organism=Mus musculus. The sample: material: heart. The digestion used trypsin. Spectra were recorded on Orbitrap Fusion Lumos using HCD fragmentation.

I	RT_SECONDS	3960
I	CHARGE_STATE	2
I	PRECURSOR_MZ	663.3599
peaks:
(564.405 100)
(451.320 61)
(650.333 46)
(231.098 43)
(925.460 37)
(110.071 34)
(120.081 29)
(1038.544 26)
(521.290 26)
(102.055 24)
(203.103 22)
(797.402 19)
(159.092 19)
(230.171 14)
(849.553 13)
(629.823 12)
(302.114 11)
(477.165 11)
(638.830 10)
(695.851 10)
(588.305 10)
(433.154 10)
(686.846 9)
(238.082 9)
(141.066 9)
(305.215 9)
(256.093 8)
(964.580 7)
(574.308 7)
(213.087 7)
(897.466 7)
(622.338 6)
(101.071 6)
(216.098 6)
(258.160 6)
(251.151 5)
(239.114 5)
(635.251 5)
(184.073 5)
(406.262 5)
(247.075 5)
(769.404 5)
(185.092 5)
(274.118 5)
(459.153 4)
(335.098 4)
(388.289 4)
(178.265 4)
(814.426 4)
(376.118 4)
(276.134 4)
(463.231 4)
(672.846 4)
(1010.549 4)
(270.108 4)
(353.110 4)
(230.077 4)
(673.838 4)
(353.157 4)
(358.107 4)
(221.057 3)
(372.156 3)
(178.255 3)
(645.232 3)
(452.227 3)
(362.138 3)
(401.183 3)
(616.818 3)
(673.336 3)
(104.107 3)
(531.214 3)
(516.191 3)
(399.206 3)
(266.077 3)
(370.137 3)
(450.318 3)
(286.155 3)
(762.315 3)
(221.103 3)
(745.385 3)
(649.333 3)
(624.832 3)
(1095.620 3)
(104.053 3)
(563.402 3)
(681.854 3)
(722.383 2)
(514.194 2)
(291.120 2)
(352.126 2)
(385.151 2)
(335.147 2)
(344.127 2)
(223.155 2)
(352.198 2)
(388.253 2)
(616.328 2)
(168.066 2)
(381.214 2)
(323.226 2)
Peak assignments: immonium E 102.055, immonium M 104.053, immonium W 159.092, a2 203.103, b2-H2O 213.087, b2 231.098, intact tag 305.215, b3-H2O 344.127, internal EMD-H2O 358.107, b3 362.138, internal EMD 376.118, internal DWV 401.183, internal MDW 433.154, y1 451.320, b4-H2O 459.153, b4 477.165, y2 564.405, b5-H2O 645.232, b6 762.315, y4 849.553, y5 964.580, y6 1095.620
Candidate: TEMDWVLK[TMTpro] (0.95)
Modified residues: a TMTpro tag on K8 | Chemical formula: C54[13C]7H97N11[15N]2O17S | Precursor error: +2.3 ppm | Share of listed intensity explained: 40% | Neutral mass: 1324.705 Da | Stretches of unproven order: T1-E2, W5-V6